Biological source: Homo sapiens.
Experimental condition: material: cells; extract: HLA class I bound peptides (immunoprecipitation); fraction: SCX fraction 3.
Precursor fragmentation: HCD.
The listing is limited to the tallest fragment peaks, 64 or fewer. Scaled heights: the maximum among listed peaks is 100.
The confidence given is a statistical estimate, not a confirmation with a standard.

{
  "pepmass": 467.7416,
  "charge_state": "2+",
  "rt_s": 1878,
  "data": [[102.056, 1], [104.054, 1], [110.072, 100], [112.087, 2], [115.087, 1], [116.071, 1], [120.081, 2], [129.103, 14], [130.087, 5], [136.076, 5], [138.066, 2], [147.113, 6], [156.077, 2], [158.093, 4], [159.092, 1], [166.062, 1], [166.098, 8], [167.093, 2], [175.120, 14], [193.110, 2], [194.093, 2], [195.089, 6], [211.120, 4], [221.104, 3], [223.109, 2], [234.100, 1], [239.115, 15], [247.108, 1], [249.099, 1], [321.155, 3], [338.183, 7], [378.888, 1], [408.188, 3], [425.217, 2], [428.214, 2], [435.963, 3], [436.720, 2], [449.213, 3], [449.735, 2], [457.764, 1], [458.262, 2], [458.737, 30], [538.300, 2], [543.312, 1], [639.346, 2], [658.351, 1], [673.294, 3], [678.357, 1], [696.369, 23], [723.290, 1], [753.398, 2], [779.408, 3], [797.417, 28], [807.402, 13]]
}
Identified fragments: 175.120 y1 +R, 338.183 y2 +Y, 425.217 y3 +S, 538.300 y4 +I, 639.346 y5 +T, 696.369 y6 +G, 797.417 y7 +T, 239.115 b2 +HT, 158.093 y1-NH3, 321.155 y2-NH3, 408.188 y3-NH3, 678.357 y6-H2O, 779.408 y7-H2O, 221.104 b2-H2O, 211.120 a2, 458.737 p-H2O++, 110.072 imm H, 112.087 imm R-NH3, 136.076 imm Y
Best match: HTGTISYR 0.99
Modified residues: none
Bond coverage: 7 of 7
Taxon: Homo sapiens